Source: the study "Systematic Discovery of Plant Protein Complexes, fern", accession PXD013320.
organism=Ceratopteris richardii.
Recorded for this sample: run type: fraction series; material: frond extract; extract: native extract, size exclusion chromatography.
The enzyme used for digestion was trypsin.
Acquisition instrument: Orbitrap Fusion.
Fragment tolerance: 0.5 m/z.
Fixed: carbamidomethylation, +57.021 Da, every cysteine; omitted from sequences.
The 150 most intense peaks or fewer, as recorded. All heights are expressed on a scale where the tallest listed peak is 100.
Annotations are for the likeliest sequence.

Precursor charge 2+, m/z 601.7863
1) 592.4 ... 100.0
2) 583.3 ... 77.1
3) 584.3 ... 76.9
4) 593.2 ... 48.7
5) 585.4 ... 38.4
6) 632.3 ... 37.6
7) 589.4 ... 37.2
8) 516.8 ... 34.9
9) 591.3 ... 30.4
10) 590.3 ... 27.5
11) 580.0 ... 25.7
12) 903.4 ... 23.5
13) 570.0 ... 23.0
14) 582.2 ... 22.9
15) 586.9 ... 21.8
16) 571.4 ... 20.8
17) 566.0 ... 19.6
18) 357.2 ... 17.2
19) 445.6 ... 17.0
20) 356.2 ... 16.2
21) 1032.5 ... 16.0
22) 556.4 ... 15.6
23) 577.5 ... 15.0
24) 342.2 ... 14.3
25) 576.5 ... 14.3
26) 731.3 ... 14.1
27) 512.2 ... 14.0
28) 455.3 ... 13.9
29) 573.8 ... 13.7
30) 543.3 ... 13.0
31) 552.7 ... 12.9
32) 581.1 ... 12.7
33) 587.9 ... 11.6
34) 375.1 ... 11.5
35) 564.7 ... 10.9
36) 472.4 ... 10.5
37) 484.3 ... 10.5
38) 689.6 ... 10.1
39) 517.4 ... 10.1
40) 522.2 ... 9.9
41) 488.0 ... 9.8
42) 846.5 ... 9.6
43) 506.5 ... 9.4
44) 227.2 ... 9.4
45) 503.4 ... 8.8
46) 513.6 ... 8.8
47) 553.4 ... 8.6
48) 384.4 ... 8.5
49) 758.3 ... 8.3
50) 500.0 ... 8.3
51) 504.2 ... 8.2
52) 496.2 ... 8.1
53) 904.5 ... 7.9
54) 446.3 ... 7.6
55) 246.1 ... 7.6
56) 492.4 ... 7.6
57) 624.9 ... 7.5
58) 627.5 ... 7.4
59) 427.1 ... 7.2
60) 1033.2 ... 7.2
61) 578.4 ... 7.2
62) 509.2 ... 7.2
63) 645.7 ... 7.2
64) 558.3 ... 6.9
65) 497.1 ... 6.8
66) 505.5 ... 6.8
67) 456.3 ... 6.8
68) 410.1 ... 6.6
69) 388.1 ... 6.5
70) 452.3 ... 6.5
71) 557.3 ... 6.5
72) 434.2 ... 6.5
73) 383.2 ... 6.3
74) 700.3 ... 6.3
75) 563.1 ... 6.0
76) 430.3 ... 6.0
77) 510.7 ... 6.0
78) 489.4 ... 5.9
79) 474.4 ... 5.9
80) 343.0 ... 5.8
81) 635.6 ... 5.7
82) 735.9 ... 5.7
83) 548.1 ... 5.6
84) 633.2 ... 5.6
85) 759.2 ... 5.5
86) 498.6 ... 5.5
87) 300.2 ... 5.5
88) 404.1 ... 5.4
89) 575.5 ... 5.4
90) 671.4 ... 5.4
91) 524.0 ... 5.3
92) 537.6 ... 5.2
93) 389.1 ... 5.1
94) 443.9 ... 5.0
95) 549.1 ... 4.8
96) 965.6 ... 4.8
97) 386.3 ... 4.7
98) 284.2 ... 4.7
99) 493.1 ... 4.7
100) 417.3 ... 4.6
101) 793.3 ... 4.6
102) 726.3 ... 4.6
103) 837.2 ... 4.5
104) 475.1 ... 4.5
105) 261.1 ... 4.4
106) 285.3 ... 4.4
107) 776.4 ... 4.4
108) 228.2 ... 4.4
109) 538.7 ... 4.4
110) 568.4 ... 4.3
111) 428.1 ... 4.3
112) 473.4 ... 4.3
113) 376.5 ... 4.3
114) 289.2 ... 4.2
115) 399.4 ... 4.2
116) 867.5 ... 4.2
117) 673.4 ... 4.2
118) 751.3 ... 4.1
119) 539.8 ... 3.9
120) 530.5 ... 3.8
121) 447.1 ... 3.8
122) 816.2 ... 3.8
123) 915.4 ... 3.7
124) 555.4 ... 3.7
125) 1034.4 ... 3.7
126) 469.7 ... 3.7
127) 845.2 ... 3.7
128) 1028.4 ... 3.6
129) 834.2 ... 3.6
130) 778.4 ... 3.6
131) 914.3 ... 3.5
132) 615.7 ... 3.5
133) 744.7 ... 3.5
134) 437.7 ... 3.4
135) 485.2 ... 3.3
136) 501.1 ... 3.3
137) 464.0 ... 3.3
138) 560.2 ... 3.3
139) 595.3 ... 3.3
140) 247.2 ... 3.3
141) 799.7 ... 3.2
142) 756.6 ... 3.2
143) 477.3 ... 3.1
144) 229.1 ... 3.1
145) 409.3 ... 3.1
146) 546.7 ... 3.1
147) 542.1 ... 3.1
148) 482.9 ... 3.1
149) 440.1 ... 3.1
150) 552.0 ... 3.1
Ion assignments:
- 289.2: y2
- 300.2: b3
- 357.2: b4
- 503.4: y4
- 516.8: y9 2+
- 553.4: b6-H2O
- 571.4: b6
- 592.4: p-H2O 2+
- 632.3: y5
- 633.2: y5 isotope
- 700.3: b7
- 731.3: y6
- 846.5: y7
- 903.4: y8
- 904.5: y8 isotope
- 1028.4: b10
- 1032.5: y9
Leading candidate: VAEGDVEDVNR
Confidence: confident
Mods: none; Calculated monoisotopic mass: 1201.5575 Da; Mass error: +0.5 ppm; Cleavages seen: 8 of 10; Neutral mass: 1201.558 Da; Order not fixed by the main ion series: V1-A2, D8-V9